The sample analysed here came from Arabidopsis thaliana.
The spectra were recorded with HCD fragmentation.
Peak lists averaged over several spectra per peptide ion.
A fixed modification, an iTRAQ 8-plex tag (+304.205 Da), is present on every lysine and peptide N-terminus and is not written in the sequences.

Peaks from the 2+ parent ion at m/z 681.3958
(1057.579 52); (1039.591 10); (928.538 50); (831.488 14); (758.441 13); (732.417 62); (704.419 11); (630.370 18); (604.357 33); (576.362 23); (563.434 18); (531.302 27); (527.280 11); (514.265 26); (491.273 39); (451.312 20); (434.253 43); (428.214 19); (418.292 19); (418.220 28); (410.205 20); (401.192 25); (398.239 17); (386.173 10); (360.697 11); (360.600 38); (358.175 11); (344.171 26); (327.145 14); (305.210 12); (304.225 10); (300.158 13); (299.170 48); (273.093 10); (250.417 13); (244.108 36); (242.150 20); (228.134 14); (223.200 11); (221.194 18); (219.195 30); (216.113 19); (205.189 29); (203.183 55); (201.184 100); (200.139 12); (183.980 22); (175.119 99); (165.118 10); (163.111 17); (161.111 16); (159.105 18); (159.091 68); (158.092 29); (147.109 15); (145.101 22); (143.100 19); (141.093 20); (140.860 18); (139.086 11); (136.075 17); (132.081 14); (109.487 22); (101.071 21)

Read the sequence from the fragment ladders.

The precursor has m/z 681.3958 and charge 2+, which gives a neutral mass of 1360.777 Da.

y ions in order from the C-terminus, measured from water plus a proton (19.018):
y1 175.119: +156.101 = R
y3 418.220: +243.101 = a gap that may be D + Q, or E + N, or G + W (this step gives no order)
y4 531.302: +113.082 = L/I
y5 630.370: +99.068 = V
y6 758.441: +128.071 = Q
y8 928.538: +170.097 = a gap that may be A + V, or G + L/I (this step gives no order)
MH+ exceeds the last y ion by 433.25, corresponding to E with the terminal +304.21

b series, read from the N-terminus, starting from a proton (1.007):
b1 434.253: +433.246 = E with the terminal +304.21
b2 491.273: +57.020 = G
b3 604.357: +113.084 = L/I
b4 732.417: +128.060 = Q
b5 831.488: +99.071 = V

The steps fix EGLQVL[243.101]R, where a mass stands for residues that they leave open. L is written for L/I.

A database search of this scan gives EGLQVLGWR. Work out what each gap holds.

The gap of 243.101 is GW, calculated 243.101.
Calculated mass 1360.777 Da; observed 1360.777 Da.

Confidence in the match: very strong
Fragment assignments:
101.071 immonium Q
158.092 y1-NH3
159.091 immonium W
175.119 y1
299.170 int GLQ
305.210 whole tag
344.171 y2-NH3
398.239 int GLQV
401.192 y3-NH3
418.220 y3
434.253 b1
491.273 b2
531.302 y4
576.362 a3
604.357 b3
630.370 y5
704.419 a4
732.417 b4
758.441 y6
831.488 b5
928.538 y8